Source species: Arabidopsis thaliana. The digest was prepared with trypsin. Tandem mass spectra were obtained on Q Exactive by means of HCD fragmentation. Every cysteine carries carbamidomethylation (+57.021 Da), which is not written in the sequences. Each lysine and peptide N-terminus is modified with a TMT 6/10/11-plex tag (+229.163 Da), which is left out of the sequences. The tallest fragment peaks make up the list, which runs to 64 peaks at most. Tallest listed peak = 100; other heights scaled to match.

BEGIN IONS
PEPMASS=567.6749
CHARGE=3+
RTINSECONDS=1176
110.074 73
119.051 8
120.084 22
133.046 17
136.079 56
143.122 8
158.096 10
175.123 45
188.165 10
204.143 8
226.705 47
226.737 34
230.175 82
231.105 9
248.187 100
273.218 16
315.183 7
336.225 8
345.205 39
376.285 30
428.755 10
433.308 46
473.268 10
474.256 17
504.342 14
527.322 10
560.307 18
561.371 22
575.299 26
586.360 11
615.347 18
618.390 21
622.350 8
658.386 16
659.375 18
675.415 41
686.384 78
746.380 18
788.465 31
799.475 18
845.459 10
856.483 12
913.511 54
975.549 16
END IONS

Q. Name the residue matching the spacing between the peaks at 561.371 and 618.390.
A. The two peaks differ by 57.019; this matches glycine (G), residue mass 57.021.

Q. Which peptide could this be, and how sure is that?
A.
* GVDGGAIGGIGGGAGK	0.99

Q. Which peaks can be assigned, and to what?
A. cleaved tag (230.175) | y1 (376.285) | y2 (433.308) | y3 (504.342) | y4 (561.371) | b5 (615.347) | y5 (618.390) | y14++ (658.386) | y6 (675.415) | b6 (686.384) | b7 (799.475) | b8 (856.483) | b9 (913.511)

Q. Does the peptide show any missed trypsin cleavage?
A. Missed sites: 0.

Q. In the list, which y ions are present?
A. y1, y2, y3, y4, y5, y6 and y14.